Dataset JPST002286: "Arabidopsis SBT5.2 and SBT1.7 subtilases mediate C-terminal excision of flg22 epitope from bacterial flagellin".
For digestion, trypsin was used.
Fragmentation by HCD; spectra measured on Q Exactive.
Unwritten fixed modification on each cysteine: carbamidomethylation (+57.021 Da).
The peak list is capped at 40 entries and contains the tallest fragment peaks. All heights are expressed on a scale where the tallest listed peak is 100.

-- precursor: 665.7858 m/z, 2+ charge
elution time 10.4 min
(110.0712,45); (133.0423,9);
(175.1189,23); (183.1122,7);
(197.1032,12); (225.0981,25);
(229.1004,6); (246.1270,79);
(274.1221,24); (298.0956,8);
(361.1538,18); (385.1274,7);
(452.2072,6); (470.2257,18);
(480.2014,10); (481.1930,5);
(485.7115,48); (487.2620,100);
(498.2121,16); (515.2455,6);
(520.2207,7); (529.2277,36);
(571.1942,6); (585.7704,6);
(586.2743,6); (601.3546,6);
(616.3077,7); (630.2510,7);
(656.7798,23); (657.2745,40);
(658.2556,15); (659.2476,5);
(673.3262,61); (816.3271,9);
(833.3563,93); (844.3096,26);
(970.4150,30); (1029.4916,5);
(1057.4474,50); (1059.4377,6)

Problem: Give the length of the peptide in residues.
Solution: It contains 11 residues.

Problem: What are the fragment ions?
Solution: 175.1189 (y1 +R) | 487.2620 (y4 +PSQ) | 616.3077 (y5 +E) | 673.3262 (y6 +G) | 833.3563 (y7 +C) | 970.4150 (y8 +H) | 485.7115 (y8(2+)) | 1057.4474 (y9 +S) | 529.2277 (y9(2+)) | 585.7704 (y10(2+) +L) | 274.1221 (b2 +CL) | 361.1538 (b3 +S) | 498.2121 (b4 +H) | 844.3096 (b7 +CGE) | 816.3271 (y7-17) | 520.2207 (y9-18(2+)) | 480.2014 (b4-18) | 133.0423 (a1) | 246.1270 (a2) | 656.7798 (precursor-18(2+)) | 657.2745 (precursor-17(2+)) | 197.1032 (int. SH-28) | 225.0981 (int. SH) | 298.0956 (int. HC) | 385.1274 (int. SHC) | 110.0712 (imm(H)) | 586.2743 (y10(2+)+i)

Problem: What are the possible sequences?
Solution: CLSHCGEPSQR
ID confidence: secure

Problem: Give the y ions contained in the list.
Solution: y1, y4, y5, y6, y7, y8, y9 and y10.

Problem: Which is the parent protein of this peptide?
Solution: Beta-galactosidase 2 (BGAL2, Q9LFA6, Arabidopsis thaliana), residues 680 to 690; number of other genes with the same peptide: 3.